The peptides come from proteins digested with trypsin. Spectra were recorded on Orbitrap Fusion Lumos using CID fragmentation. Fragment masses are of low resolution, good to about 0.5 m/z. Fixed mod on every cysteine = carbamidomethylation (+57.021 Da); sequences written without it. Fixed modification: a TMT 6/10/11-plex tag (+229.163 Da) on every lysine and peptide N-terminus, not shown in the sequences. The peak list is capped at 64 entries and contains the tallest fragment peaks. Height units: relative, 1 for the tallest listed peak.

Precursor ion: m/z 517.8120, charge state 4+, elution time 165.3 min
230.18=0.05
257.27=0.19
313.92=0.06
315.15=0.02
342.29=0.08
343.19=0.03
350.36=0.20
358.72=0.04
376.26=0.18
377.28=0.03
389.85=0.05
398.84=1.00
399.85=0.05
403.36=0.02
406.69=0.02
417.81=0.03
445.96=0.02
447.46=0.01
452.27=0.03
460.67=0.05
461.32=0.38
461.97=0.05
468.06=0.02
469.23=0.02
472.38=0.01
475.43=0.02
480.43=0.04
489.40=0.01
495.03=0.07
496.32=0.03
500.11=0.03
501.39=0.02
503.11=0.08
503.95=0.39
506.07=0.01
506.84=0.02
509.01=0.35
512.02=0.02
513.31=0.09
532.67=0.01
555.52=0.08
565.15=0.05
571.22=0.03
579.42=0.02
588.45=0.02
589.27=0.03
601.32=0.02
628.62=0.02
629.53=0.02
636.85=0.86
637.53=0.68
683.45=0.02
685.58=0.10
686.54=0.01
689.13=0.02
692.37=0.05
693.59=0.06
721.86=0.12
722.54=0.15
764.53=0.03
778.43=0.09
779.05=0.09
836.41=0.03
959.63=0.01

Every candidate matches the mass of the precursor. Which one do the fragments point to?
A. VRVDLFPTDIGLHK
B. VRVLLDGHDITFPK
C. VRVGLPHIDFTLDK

A
Matches (b and y ions) = 21 for A, 8 for B and 6 for C.

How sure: 0.99
Interpreted peaks: {"y2^2+": 257.27, "y4^2+": 342.29, "b4^2+": 350.36, "y1": 376.26, "y1 isotope": 377.28, "y5^2+": 398.84, "b6^2+": 480.43, "y2-17": 496.32, "y7^2+": 506.84, "y2": 513.31, "y8^2+": 555.52, "b9^2+": 636.85, "y4": 683.45, "y10^2+": 685.58, "b10^2+": 693.59, "b11^2+": 721.86, "b12^2+ or y5-18": 778.43}